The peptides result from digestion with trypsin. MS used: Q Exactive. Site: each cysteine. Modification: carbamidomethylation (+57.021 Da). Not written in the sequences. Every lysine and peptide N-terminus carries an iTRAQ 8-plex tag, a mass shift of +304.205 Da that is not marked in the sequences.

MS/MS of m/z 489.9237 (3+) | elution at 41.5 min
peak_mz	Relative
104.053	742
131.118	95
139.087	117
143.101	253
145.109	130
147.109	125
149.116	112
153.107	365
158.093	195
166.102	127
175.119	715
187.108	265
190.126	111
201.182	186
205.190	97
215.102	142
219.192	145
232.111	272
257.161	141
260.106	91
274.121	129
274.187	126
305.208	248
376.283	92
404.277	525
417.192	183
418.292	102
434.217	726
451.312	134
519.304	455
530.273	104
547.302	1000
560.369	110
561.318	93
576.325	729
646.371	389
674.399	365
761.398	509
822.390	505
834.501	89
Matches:
#1 VDGMDVLCVR, probability 99%
PTMs: only the fixed ones; Formula: C54[13C]7H106N17[15N]O19S2; Mass error: -2.4 ppm; Share of listed intensity explained: 73%; Bonds covered: 9 of 9; From protein: Pyruvate dehydrogenase E1 component subunit alpha (PDHA1, A0A142G5I5); Position in protein: 257-266; Measured neutral mass: 1466.749 Da; Residues whose order the peaks leave open: none
Identified fragments: y1 = 175.119; y2 = 274.187; y3 = 434.217; y4 = 547.302; y5 = 646.371; y6 = 761.398; b1 = 404.277; b2 = 519.304; b3 = 576.325; b5 = 822.390; y1-NH3 = 158.093; y2-NH3 = 257.161; y3-NH3 = 417.192; y4-NH3 = 530.273; a1 = 376.283; DV-CO internal = 187.108; DV internal = 215.102; CV-CO internal = 232.111; CV internal = 260.106; LC internal = 274.121; immonium M = 104.053